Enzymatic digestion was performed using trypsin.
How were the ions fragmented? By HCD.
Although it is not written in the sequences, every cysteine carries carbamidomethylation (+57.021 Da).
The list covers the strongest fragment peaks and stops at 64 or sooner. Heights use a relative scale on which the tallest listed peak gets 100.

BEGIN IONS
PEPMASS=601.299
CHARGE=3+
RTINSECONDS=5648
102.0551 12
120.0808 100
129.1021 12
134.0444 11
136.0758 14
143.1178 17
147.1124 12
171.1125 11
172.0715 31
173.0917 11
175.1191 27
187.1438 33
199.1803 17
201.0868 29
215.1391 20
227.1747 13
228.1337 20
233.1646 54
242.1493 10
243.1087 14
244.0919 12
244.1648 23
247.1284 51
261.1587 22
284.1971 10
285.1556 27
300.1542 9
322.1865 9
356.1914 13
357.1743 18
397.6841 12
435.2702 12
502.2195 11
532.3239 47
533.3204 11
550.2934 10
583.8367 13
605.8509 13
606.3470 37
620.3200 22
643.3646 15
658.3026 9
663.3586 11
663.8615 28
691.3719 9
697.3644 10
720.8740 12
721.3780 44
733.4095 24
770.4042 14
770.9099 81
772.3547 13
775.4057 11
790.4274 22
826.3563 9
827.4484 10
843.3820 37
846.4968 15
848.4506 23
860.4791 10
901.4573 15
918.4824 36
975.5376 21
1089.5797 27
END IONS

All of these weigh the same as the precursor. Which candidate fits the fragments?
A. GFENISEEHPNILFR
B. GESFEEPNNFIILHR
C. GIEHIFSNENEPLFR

Answer: C
How many b and y ions match? 3 for A, 2 for B and 9 for C.

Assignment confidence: secure
Ions assigned: 175.12 -> y1 +R, 322.19 -> y2 +F, 435.27 -> y3 +L, 532.32 -> y4 +P, 775.41 -> y6 +NE, 171.11 -> b2 +GI, 300.15 -> b3 +E, 550.29 -> b5 +HI, 697.36 -> b6 +F, 143.12 -> a2, 102.06 -> imm. E, 120.08 -> imm. F